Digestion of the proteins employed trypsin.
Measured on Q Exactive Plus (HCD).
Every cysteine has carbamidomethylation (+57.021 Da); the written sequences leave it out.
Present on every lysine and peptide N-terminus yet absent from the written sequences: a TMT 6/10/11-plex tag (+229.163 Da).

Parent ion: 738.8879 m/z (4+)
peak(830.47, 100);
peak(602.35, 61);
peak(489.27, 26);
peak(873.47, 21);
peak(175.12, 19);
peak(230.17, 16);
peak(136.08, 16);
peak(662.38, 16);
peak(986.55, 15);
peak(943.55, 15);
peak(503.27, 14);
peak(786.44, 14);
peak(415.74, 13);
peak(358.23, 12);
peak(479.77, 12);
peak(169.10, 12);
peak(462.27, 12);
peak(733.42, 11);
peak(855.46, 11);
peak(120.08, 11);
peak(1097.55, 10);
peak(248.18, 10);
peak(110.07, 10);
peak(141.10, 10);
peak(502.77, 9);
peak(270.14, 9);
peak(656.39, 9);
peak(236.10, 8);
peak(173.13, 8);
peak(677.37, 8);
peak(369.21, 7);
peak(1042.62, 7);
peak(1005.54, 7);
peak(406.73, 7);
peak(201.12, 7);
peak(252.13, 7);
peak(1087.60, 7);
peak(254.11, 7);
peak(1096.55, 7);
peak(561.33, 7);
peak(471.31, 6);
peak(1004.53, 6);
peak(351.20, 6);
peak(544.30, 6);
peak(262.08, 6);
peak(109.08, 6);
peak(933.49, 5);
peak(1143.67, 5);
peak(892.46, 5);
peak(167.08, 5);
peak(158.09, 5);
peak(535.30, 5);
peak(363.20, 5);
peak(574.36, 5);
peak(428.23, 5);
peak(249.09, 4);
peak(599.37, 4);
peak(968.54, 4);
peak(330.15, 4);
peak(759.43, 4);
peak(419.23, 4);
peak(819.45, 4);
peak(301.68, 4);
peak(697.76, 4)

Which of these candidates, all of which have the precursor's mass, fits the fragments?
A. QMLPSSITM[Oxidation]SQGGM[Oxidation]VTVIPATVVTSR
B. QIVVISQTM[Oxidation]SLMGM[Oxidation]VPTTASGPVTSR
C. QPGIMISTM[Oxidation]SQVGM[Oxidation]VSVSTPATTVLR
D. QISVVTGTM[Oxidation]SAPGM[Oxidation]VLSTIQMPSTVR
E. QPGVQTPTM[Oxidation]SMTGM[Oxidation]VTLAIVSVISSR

(A)
Count the b and y ions that match: 18 for A, 5 for B, 2 for C, 4 for D and 4 for E.

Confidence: secure
Peak labels: 830.47 y8, 602.35 b3, 489.27 b2, 873.47 b6, 175.12 y1, 230.17 cleaved tag, 662.38 y6, 986.55 b7, 943.55 y9, 786.44 b5, 415.74 y8(2+), 358.23 b1, 169.10 int(PA), 462.27 y4, 733.42 y7, 855.46 b6-H2O, 141.10 int(PA-CO), 270.14 int(PAT), 173.13 int(SI-CO), 369.21 int(PATV), 1042.62 y10, 406.73 y8-H2O(2+), 201.12 int(SI), 252.13 int(PAT-H2O), 1087.60 b8, 561.33 y5, 544.30 y5-NH3, 262.08 int(GGM[Oxidation]), 1143.67 y11, 158.09 y1-NH3, 363.20 y3, 574.36 a3, 249.09 int(TM[Oxidation]), 968.54 b7-H2O